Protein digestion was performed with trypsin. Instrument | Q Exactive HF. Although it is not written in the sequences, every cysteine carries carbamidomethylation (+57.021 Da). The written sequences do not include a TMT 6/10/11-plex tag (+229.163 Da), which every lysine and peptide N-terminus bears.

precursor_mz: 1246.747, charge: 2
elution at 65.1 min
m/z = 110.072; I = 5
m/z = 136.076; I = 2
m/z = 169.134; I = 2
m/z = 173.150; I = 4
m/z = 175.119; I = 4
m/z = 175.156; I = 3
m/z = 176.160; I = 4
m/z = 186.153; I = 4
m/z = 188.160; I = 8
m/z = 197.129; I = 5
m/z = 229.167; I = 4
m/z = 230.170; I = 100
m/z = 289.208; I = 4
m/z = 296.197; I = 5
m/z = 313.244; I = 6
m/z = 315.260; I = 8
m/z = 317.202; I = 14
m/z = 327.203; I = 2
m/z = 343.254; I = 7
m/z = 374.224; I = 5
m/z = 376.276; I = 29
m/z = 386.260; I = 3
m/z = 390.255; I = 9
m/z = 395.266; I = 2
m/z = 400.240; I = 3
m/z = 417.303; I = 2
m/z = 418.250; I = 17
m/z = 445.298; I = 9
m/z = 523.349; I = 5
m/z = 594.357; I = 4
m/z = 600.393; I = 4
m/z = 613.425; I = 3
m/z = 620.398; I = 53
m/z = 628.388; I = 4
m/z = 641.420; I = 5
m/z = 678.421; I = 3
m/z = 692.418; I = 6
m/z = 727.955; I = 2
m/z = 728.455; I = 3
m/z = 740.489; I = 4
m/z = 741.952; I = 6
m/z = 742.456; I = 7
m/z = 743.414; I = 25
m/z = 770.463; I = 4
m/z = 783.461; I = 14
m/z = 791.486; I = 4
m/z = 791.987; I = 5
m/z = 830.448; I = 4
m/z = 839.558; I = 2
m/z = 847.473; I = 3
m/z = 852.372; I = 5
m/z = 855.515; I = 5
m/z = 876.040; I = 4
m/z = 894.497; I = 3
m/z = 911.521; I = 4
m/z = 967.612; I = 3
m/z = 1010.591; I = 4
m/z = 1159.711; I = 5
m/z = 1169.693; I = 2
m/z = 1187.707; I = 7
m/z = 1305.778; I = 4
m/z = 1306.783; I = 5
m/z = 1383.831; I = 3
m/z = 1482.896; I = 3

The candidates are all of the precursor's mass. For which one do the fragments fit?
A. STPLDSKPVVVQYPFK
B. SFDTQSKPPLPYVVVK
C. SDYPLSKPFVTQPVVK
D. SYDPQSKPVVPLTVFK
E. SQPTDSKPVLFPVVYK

STPLDSKPVVVQYPFK, candidate A. Matched b and y ions by option: 19 for A, 2 for B, 4 for C, 3 for D and 2 for E.

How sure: firm
Fragment matches:
imm. Y: 136.076
internal PV-CO: 169.134
internal PV: 197.129
intact tag: 230.170
a1: 289.208
internal PVV: 296.197
b1: 317.202
internal VVQ: 327.203
y1: 376.276
a2: 390.255
internal PVVV: 395.266
b2-H2O: 400.240
internal SK-CO: 417.303
b2: 418.250
internal SK: 445.298
y2: 523.349
a4: 600.393
y3: 620.398
b4: 628.388
internal SKPV: 641.420
b9++: 692.418
b10++: 741.952
b10++ isotope: 742.456
b5: 743.414
internal PLDSK: 770.463
y4: 783.461
b11++: 791.486
b11++ isotope: 791.987
b6: 830.448
b12++: 855.515
y5-NH3: 894.497
y5: 911.521
y6: 1010.591
a7: 1159.711
b7-H2O: 1169.693
b7: 1187.707
y9: 1305.778
y9 isotope: 1306.783
b9: 1383.831
b10: 1482.896